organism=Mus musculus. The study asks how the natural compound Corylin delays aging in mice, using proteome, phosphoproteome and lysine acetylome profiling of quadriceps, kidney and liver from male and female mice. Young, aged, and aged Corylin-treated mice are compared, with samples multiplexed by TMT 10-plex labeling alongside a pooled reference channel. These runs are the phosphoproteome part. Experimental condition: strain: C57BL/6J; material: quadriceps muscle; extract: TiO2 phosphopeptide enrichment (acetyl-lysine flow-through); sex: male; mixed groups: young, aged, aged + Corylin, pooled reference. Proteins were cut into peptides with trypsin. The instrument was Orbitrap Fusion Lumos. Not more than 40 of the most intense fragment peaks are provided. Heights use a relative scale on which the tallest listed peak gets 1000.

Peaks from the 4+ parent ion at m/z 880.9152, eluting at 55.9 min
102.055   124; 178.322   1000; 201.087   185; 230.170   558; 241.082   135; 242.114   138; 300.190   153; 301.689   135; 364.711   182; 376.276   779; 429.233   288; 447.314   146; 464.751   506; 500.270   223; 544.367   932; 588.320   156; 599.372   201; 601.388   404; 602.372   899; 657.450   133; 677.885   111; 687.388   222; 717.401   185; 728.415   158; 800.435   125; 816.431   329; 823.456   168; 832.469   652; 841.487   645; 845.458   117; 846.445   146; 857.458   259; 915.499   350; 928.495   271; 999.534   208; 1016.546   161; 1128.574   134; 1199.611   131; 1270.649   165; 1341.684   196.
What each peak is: 376.28 -> y(1) +K(tmt), 602.37 -> y(3) +PE, 301.69 -> y(3)++, 717.40 -> y(4) +D, 846.45 -> y(5) +E, 242.11 -> b(2) +(ac)-AQ, 599.37 -> b(3) +K(tmt), 300.19 -> b(3)++, 728.42 -> b(4) +E, 364.71 -> b(4)++, 857.46 -> b(5) +E, 429.23 -> b(5)++, 928.50 -> b(6) +A, 464.75 -> b(6)++, 999.53 -> b(7) +A, 500.27 -> b(7)++, 1128.57 -> b(8) +E, 1199.61 -> b(9) +A, 1270.65 -> b(10) +A, 1341.68 -> b(11) +A, 201.09 -> int. EA, 687.39 -> int. K(tmt)EEA, 102.06 -> imm E, 230.17 -> intact tag
Suggested sequence: (ac)-AQK(tmt)EEAAEAAAPAS(ph)QNGDDLENLEDPEK(tmt) - 0.99
Modified residues: acetylation on the N-terminus, a TMT 6/10/11-plex tag on K3, phosphorylation on S14 and a TMT 6/10/11-plex tag on K28
Calculated monoisotopic mass: 3519.6296 Da
Precursor mass error: +0.6 ppm
Bonds covered: 14 of 27
From protein: C->U-editing enzyme APOBEC-2 (Apobec2, Q9WV35)
Protein positions: 2-29
Organism: Mus musculus
Precursor neutral mass: 3519.632 Da
Order not fixed by the main ion series: A1-Q2, P12-L23, P26-E27